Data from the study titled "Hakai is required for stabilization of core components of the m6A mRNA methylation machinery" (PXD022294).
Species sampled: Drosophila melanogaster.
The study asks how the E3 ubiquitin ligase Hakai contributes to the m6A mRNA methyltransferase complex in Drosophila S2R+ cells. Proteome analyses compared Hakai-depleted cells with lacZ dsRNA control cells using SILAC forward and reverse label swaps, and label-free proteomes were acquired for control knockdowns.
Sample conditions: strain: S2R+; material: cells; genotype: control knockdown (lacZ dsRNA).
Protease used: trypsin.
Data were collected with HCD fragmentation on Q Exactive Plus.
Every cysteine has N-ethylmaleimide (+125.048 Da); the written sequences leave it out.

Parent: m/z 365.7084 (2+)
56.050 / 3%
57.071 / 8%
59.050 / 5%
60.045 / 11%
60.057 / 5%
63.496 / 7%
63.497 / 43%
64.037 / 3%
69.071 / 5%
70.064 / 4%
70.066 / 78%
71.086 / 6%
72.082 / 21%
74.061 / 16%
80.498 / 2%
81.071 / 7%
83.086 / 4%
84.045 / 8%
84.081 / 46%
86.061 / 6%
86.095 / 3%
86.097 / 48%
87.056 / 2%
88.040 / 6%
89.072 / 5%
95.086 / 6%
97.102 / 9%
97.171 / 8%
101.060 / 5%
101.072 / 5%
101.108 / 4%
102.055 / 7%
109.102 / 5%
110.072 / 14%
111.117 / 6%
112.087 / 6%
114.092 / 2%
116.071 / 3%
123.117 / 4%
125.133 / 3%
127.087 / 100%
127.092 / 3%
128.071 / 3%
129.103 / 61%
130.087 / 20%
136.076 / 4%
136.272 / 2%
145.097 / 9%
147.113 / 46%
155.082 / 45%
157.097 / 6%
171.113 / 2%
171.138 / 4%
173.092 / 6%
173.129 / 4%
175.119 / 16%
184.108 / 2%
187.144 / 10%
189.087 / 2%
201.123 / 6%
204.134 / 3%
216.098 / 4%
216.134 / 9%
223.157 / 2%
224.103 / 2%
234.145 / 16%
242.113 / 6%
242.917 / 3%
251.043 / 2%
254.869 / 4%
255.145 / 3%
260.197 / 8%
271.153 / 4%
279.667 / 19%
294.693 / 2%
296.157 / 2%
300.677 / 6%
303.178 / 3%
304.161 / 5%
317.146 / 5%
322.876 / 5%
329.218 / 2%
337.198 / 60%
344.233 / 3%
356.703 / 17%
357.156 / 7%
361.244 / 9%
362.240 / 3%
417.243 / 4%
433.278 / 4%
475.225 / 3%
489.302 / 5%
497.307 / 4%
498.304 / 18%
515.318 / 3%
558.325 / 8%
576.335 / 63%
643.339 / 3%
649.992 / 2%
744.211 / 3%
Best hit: GPSQTLK
Confidence: 99%
Could also be: none
Elemental formula: C31H55N9O11; Monoisotopic mass: 729.4021 Da; Precursor mass error: +0.2 ppm; Backbone bonds with an ion: 6 of 6; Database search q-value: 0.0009; Stretches of unproven order: none
Annotation: 60.05 is immonium S | 70.07 is immonium P | 74.06 is immonium T | 84.05 is immonium Q-NH3 | 84.08 is immonium K-NH3 | 86.10 is immonium L/I | 101.07 is immonium Q | 101.11 is immonium K | 127.09 is a2 | 129.10 is y1-H2O | 130.09 is y1-NH3 | 147.11 is y1 | 155.08 is b2 | 216.10 is SQ internal | 224.10 is b3-H2O | 242.11 is b3 | 260.20 is y2 | 279.67 is y5-H2O++ | 317.15 is SQT internal | 337.20 is y6++ | 356.70 is precursor-H2O++ | 361.24 is y3 | 489.30 is y4 | 558.33 is y5-H2O | 576.34 is y5